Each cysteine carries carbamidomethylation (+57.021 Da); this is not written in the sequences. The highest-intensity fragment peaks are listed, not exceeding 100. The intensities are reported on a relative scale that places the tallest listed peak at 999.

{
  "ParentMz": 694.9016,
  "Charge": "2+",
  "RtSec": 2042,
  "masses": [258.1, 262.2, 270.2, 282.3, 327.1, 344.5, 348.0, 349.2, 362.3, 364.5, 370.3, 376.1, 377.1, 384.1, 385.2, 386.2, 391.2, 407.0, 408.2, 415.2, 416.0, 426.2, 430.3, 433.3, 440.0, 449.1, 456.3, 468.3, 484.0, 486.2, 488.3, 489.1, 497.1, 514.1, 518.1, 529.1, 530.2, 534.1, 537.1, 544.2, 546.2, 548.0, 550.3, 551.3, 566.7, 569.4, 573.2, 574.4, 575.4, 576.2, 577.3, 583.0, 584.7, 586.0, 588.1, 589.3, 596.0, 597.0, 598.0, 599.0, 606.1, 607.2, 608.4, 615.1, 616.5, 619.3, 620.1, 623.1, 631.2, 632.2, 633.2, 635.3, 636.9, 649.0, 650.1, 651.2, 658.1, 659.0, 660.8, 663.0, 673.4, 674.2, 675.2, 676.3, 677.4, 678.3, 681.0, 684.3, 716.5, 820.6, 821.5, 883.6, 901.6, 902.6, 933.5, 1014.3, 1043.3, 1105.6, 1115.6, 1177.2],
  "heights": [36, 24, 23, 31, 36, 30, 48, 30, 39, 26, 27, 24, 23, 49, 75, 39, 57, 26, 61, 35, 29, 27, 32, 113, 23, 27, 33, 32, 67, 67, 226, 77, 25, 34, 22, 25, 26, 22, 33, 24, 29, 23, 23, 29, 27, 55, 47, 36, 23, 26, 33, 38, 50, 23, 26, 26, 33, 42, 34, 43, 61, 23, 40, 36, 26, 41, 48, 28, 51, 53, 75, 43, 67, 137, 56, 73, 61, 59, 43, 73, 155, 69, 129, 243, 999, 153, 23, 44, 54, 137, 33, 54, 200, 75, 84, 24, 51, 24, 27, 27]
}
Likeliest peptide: VLATALFGQPPFK (0.99)
Mods: none
Calculated mass: 1387.7864 Da
Bonds covered: 7 of 12
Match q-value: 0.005
Cleavage: one end was not made by the enzyme
Order not shown by the fragments: V1-A3, T4-A5, P11-K13
Ions assigned: y3 391.2, b5 456.3, y4 488.3, y4 iso1 489.1, b6 569.4, y5 616.5, y6 673.4, y6 iso1 674.2, b7 716.5, y7 820.6, y7 iso1 821.5, b9-H2O 883.6, b9 901.6, b9 iso1 902.6, y8 933.5, y10 1105.6

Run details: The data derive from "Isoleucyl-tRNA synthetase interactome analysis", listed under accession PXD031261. organism=Homo sapiens. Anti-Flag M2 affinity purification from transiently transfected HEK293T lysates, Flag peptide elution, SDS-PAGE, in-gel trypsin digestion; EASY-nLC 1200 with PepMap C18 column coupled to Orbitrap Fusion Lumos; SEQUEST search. The sample: strain: HEK293T; material: cells; extract: anti-Flag affinity purification eluate, in-gel tryptic digest. Digestion was done with trypsin. The mass spectrometer used was Orbitrap Fusion Lumos, with CID as the fragmentation method. Low-resolution MS/MS; allow 0.5 m/z on fragment masses.